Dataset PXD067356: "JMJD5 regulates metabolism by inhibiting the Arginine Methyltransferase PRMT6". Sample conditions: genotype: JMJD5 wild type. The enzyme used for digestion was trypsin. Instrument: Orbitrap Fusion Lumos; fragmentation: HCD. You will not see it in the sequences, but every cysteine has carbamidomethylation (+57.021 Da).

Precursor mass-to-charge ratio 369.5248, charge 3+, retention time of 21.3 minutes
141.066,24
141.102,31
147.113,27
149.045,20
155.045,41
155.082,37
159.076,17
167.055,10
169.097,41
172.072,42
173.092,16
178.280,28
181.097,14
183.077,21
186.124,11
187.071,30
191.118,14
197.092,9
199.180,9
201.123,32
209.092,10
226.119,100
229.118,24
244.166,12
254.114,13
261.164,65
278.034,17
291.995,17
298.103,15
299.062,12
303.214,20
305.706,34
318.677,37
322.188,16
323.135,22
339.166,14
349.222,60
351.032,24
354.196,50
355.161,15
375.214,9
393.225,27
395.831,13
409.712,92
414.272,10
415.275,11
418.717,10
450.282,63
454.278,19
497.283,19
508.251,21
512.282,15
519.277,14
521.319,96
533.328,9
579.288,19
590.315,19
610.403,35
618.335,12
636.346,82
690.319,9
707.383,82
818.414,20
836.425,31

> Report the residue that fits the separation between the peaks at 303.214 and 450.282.
Peak-to-peak difference 147.068; matches phenylalanine (F), residue mass 147.068.

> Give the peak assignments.
147.113: y1 +K; 303.214: y2 +R; 450.282: y3 +F; 521.319: y4 +A; 261.164: y4^2; 636.346: y5 +D; 318.677: y5^2; 707.383: y6 +A; 354.196: y6^2; 836.425: y7 +E; 418.717: y7^2; 172.072: b2 +GN; 618.335: y5-H2O; 818.414: y7-H2O; 409.712: y7-H2O^2; 155.045: b2-NH3; 254.114: b3-NH3; 159.076: AD-CO internal; 187.071: AD internal; 201.123: VE-CO internal; 229.118: VE internal; 375.214: AFR internal

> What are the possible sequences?
#1 GNVEADAFRK (99%)